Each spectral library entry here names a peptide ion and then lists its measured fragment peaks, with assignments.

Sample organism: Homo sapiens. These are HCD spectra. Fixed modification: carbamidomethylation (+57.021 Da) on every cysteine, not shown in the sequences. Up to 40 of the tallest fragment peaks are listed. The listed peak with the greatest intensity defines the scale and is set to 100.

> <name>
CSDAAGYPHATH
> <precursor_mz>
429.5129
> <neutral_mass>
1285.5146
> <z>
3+
Mass	RA	label
110.0706	4	imm(H)
116.0163	5
133.0428	22	a1+
136.0613	33
136.0753	30	imm(Y)
156.0760	9	y1+
157.0600	9
159.0760	7	int DA-CO
175.0528	4
187.0705	8	int DA
193.0968	4
203.0498	4
203.0644	5	int SD
220.0739	11	a2+
235.1172	5	int PH
248.0692	4	b2+
257.1237	6	y2+
274.1008	7	int SDA
281.6395	24	y5++
306.1557	4	int PHA
315.1300	5	int DAAG
328.1621	11	y3+
350.8925	15
363.0966	5	b3+
363.1697	3	y6++
368.9025	100
368.9907	5
377.9983	4
386.9156	6
391.6810	10	y7++
407.1996	4	int PHAT
411.5283	3
427.2008	11	y8++
462.7193	4	y9++
465.2208	9	y4+
562.2715	39	y5+
782.3572	9	y7+
853.3972	5	y8+
924.4174	4
1218.7793	4
END
Reliability: 0.99

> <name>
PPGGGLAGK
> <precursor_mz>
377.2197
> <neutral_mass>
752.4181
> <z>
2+
Mass	RA	label
126.0563	5
129.1037	17	y1-H2O+
130.0877	9	y1-NH3+
147.1143	9	y1+
155.0830	4	int PG
167.1196	3	a2+
186.1255	7	y2-H2O+
187.1092	2	y2-NH3+
195.1149	3	b2+
204.1364	14	y2+
212.1052	2	int PGG
257.1630	2	y3-H2O+
269.1268	7	int PGGG
275.1741	11	y3+
285.1589	2	int GGGL
328.2009	2
328.6931	100	y8++
354.2168	11
356.1960	3
366.1801	3	b5+
382.2117	10	int PGGGL
388.2589	2	y4+
425.2547	8
435.2384	2
445.2806	3	y5+
451.2702	8	a6+
453.2495	13	int PGGGLA
479.2652	10	b6+
482.2769	3
492.2606	3
502.3033	8	y6+
510.2718	4
522.3091	7	a7+
528.2833	8
550.3038	8	b7+
559.3253	43	y7+
607.3248	5	b8+
625.3375	6
638.3678	6
656.3788	94	y8+
END
Reliability: 0.99